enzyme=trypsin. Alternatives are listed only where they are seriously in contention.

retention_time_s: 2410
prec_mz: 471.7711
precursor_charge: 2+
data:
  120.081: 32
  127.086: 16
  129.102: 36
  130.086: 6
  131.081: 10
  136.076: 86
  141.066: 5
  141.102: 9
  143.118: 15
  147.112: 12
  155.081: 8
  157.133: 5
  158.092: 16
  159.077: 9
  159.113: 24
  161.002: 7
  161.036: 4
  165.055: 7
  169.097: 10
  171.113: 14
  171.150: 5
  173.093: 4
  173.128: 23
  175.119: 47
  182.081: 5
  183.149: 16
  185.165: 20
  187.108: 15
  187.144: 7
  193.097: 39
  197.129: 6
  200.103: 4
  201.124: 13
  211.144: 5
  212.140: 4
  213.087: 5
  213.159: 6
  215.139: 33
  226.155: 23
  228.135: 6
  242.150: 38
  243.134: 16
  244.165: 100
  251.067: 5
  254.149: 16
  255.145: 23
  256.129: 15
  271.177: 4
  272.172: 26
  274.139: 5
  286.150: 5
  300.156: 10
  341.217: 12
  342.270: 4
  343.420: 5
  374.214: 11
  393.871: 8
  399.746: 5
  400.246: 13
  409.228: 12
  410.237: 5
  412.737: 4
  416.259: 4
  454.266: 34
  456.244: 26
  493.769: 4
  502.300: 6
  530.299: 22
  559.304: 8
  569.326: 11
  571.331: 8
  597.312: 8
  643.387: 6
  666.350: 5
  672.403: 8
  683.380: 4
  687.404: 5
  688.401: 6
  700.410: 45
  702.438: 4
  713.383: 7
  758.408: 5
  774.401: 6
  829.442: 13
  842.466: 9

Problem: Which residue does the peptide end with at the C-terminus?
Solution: Arginine, R.

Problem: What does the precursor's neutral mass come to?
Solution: Applying (m/z − 1.00728) × 2 yields 941.528 Da.

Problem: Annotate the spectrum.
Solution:
175.119	y1 +R
374.214	y3 +AQ
530.299	y5 +GV
643.387	y6 +L
700.410	y7 +G
829.442	y8 +E
243.134	b2 +LE
300.156	b3 +G
569.326	b6 +LGV
158.092	y1-NH3
286.150	y2-NH3
683.380	y7-NH3
215.139	a2

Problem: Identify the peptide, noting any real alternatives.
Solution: LEGLGVAQR (very high, 99%)

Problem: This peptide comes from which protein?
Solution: Symplekin (PTSG_01531, F2U0M0, Salpingoeca rosetta), residues 298 to 306.

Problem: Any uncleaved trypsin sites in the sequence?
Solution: The peptide contains none.

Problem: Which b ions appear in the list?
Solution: b2, b3 and b6.